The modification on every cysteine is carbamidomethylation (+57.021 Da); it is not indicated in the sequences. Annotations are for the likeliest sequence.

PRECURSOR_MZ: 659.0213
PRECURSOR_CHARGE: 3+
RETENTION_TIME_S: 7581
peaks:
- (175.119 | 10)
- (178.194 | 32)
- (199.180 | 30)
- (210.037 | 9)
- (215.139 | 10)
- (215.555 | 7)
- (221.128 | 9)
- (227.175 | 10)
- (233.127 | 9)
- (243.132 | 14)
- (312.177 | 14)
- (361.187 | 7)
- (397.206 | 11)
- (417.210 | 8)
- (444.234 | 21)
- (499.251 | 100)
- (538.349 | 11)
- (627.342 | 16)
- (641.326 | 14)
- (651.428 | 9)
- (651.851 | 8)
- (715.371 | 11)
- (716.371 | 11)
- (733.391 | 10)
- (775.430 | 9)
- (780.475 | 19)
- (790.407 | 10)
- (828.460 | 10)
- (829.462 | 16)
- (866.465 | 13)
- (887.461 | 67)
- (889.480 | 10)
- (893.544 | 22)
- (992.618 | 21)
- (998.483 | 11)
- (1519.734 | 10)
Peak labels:
499.251 y5
627.342 y6
790.407 y7
887.461 y8
444.234 y8^2
733.391 b7
715.371 b7-H2O
828.460 b8-H2O
215.139 int LE-CO
243.132 int LE
Peptide matches:
#1 VNTFSALLLEPYKPPSAQ [0.90]
Mods: none
Mass error: -2.1 ppm
Intensity explained: 44%
Bonds covered: 5 of 17
Precursor neutral mass: 1974.042 Da
Order not shown by the fragments: V1-L7, L8-E10, P14-Q18
Likely co-fragmented peptide: LLQAGEENQVLELLIHR (3+, m/z 659.04): y1 175.119, b2 227.175, y2 312.177, y4 538.349, y5 651.428, y6 780.475, y8 992.618

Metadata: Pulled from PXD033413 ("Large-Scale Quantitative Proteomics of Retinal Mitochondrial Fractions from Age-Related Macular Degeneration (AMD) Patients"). Species sampled: Homo sapiens. Label-free quantitative proteomics of organelle (mitochondria)-enriched fractions of retinal pigment epithelium from human donor eyes, comparing donors without AMD (Minnesota Grading System stage 1) with donors with early AMD (stage 2). The aim is to find dysregulation of the RPE mitochondrial proteome during the transition from healthy aging to early AMD. Sample conditions: material: retinal pigment epithelium, organelle-enriched fraction; clinical group: no AMD (Minnesota Grading System stage 1). Digestion was done with trypsin. The spectra were recorded on Orbitrap Fusion Lumos.